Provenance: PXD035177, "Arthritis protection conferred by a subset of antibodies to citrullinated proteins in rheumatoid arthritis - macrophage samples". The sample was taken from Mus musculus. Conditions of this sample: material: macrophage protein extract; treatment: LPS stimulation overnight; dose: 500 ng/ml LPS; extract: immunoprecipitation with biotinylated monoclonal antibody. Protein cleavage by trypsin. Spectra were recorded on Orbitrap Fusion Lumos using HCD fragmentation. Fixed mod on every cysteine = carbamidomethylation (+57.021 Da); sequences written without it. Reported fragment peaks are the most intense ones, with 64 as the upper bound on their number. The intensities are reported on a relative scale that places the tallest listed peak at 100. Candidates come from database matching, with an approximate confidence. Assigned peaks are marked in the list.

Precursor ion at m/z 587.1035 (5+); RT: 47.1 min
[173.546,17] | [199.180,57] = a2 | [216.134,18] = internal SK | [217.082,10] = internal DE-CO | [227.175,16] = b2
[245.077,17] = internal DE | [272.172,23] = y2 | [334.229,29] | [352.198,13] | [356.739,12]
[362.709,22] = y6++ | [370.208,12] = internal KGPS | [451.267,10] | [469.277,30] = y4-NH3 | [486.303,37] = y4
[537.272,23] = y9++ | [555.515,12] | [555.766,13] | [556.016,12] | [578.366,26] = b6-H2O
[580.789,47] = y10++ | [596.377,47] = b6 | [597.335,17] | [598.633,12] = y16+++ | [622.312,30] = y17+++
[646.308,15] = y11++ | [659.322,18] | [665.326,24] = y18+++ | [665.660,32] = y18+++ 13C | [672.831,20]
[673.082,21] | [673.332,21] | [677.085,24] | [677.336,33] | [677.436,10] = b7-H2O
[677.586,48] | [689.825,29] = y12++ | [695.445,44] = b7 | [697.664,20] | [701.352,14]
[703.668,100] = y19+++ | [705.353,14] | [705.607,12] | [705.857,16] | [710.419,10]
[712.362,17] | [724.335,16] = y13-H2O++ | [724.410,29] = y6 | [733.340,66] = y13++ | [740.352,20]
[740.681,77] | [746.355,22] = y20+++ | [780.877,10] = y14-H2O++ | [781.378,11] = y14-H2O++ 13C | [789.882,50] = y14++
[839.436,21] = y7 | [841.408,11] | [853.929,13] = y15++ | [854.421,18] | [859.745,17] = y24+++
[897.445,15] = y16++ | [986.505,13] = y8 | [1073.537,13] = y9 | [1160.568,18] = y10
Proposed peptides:
1. LLKGPSVQDEASKLSSMSSFDHTTLPR 0.99
Mods: none | Molecular formula: C126H207N35O43S | Calculated mass: 2930.4808 Da | Bonds covered: 20 of 26 | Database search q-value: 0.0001 | Source protein: Cis-aconitate decarboxylase (Acod1, P54987) | Taxon: Mus musculus | Order not shown by the fragments: G4-S6, H22-T23, T24-L25, P26-R27